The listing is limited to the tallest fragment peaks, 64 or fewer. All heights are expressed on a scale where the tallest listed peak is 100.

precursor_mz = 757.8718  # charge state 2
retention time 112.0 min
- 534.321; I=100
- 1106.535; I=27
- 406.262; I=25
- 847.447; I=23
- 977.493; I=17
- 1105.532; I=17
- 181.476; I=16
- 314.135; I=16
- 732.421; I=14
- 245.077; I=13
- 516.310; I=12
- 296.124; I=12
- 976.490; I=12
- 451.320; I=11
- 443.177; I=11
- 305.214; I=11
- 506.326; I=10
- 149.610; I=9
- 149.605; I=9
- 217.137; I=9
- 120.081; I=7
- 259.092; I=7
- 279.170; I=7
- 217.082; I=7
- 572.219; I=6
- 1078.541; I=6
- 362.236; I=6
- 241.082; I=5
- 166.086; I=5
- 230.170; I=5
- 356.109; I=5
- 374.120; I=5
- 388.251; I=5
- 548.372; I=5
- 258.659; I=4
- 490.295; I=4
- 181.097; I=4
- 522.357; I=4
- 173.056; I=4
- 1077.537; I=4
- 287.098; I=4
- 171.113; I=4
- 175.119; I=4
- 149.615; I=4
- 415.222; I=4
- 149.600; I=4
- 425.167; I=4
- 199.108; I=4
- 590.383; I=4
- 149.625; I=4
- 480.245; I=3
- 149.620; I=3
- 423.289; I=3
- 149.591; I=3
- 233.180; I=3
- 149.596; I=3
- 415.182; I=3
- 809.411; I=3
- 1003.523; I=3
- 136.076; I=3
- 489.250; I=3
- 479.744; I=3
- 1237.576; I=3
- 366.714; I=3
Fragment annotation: 120.081 = imm. F; 166.086 = y(1); 171.113 = internal-PT-CO; 181.097 = internal-PT-H2O; 199.108 = internal-PT; 217.082 = internal-TD; 241.082 = internal-EE-H2O; 245.077 = internal-DE; 259.092 = internal-EE; 279.170 = y(2); 296.124 = internal-PTD-H2O; 305.214 = intact tag; 314.135 = internal-PTD; 356.109 = internal-DEE-H2O; 374.120 = internal-DEE; 406.262 = b(1); 443.177 = internal-PTDE; 506.326 = a(2); 516.310 = b(2)-H2O; 534.321 = b(2); 572.219 = internal-PTDEE; 732.421 = b(4); 847.447 = b(5); 976.490 = b(6); 1077.537 = a(7); 1105.532 = b(7)
Candidates:
  [TMTpro]-TQPTDEEMLF (prob. 99%)
Mods: a TMTpro tag on the N-terminus
Chemical formula: C60[13C]7H104N12[15N]2O23S
Error: -0.3 ppm
Explained intensity: 62%
Protein match: Acyl-CoA-binding protein (Dbi, P31786)
Location: 18-27
Protein's organism: Mus musculus
Precursor neutral mass: 1513.729 Da
Stretches of unproven order: P3-T4

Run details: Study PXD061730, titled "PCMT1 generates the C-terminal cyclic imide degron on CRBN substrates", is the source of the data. The study covers Homo sapiens and Mus musculus. Conditions of this sample: run type: fraction series; material: hippocampus; tmt channels: wild type and Crbn knockout mice (4 each); fraction: 7. Proteins were digested with trypsin. Acquisition details: instrument Orbitrap Eclipse, fragmentation HCD.